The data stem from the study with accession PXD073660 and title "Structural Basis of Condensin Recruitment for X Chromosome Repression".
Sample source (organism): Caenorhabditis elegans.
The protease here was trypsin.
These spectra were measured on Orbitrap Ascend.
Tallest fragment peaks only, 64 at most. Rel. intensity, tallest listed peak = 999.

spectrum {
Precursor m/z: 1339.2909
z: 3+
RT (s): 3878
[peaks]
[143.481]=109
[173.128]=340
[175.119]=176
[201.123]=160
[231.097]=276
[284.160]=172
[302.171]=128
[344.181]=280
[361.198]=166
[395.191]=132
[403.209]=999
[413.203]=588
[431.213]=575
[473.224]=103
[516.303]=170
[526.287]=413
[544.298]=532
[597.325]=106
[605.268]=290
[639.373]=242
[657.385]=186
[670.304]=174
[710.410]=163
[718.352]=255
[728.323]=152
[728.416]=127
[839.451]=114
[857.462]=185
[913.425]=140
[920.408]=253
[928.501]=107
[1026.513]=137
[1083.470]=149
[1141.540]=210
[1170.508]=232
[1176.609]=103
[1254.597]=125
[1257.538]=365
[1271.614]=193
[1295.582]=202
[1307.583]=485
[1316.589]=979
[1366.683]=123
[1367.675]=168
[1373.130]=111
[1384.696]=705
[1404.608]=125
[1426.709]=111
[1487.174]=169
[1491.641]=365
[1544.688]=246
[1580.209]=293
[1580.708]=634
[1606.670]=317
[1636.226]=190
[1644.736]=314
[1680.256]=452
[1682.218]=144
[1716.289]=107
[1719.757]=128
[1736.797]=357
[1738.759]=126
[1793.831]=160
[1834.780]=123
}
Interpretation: unidentified
Observed mass: 4014.851 Da